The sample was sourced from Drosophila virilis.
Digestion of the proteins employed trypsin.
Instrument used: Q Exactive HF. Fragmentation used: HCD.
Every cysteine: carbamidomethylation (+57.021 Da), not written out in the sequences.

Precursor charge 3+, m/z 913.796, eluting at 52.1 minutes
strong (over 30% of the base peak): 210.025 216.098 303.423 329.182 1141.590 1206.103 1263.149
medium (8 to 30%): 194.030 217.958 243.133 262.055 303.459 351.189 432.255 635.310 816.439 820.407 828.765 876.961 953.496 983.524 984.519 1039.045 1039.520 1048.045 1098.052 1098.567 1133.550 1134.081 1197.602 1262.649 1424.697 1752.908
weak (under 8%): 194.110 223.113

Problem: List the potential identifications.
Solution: {"SQLESTQNVLNTTQELHQQQKER": 0.99}

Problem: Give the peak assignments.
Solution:
m/z 216.098: b2
m/z 1141.590: y19^2
m/z 1263.149: y21^2 M+1
m/z 329.182: b3
m/z 1206.103: y20^2
m/z 876.961: y14^2
m/z 1262.649: y21^2
m/z 1752.908: y14
m/z 953.496: y7
m/z 1098.052: y18^2
m/z 983.524: y16^2
m/z 820.407: y13^2
m/z 1039.045: y17-NH3^2
m/z 432.255: y3
m/z 1197.602: y20-NH3^2
m/z 816.439: y6
m/z 1424.697: y11
m/z 243.133: LE internal

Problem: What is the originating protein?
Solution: SUN domain-containing protein (Dvir\GJ22183, A0A0Q9WGN0), residues 143 to 165.

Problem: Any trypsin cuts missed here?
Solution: 1 altogether: after K21.

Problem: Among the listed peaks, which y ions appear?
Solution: y3, y6, y7, y11, y13, y14, y16, y18, y19, y20 and y21.